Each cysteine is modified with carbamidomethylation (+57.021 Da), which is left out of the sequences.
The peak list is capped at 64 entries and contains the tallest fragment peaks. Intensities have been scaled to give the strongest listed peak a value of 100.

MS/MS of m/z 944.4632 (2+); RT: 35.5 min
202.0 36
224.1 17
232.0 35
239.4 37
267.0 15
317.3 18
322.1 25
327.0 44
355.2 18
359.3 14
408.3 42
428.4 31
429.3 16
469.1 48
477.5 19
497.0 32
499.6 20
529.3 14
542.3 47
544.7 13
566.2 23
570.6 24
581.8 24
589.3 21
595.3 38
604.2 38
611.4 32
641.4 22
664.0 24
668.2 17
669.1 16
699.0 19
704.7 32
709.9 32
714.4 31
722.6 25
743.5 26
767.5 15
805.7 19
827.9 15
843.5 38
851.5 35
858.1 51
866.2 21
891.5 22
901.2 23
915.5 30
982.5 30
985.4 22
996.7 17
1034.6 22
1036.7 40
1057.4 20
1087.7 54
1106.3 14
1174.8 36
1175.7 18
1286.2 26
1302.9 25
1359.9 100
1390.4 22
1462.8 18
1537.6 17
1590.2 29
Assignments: y(2) = 232.0 | y(5) = 499.6 | y(11) = 1087.7 | y(11)^2 = 544.7 | y(12) = 1174.8 | y(14) = 1302.9 | y(15) = 1359.9 | y(18)^2 = 851.5 | b(5) = 529.3 | b(8) = 714.4 | y(4) or b(4) = 428.4 | y(12) M+1 = 1175.7
Peptide call: ADLQTGGASTSSGQQAPVGR
Confidence: probable
PTMs: none | Elemental formula: C75H126N26O31 | Monoisotopic mass: 1886.9082 Da | Matched intensity: 23% | Bonds covered: 7 of 19 | Order not shown by the fragments: A1-D2, L3-T5, G7-A8, T10-Q15, A16-V18, G19-R20

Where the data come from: The sample was digested using trypsin. Peptide fragmentation: HCD. Fragment m/z values are accurate only to about 0.5.